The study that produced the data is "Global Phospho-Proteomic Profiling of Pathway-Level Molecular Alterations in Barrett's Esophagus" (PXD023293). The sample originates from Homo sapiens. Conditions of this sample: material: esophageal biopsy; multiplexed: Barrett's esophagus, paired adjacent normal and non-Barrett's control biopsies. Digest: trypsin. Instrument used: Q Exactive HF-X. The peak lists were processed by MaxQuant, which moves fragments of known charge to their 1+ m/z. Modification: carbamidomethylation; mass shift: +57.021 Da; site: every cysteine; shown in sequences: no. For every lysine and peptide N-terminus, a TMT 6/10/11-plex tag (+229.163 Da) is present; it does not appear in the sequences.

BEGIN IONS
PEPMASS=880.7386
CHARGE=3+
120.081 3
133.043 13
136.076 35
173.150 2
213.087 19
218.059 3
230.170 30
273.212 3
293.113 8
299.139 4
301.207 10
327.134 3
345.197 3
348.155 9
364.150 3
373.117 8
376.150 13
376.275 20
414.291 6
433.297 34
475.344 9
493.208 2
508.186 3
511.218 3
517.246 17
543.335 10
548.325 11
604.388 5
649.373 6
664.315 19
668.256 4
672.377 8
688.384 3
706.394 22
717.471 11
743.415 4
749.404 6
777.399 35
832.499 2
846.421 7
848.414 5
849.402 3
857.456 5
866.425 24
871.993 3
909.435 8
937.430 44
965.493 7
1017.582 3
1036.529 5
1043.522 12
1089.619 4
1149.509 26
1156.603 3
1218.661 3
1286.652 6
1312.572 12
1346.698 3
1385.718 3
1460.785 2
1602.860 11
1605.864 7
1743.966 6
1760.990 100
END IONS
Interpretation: DGDFICPDYYEAVCGTDGK
Confidence: 99%
Chemical formula: C109[13C]8H172N24[15N]2O39S2; Monoisotopic mass: 2639.1926 Da; Error: +0.5 ppm; Intensity explained: 63%; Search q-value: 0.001; From protein: Serine protease inhibitor Kazal-type 5 (SPINK5, Q9NQ38); Protein positions: 106-124; Organism: Homo sapiens; Order not fixed by the main ion series: G2-D3, P7-D8, Y10-E11
Explained peaks: 376.275: y1, 433.297: y2, 548.325: y3, 649.373: y4, 706.394: y5, 866.425: y6, 965.493: y7, 1036.529: y8, 345.197: b1, 517.246: b3, 664.315: b4, 777.399: b5, 937.430: b6, 1149.509: b8, 1312.572: b9, 688.384: y5-H2O, 848.414: y6-H2O, 849.402: y6-NH3, 749.404: a5, 909.435: a6, 213.087: PD internal, 218.059: CG internal, 293.113: YE internal, 299.139: YY-CO internal, 327.134: YY internal, 364.150: YEA internal, 373.117: CPD internal, 376.150: PDY internal, 668.256: PDYYE internal, 120.081: immonium F, 133.043: immonium C(cam), 136.076: immonium Y, 230.170: whole tag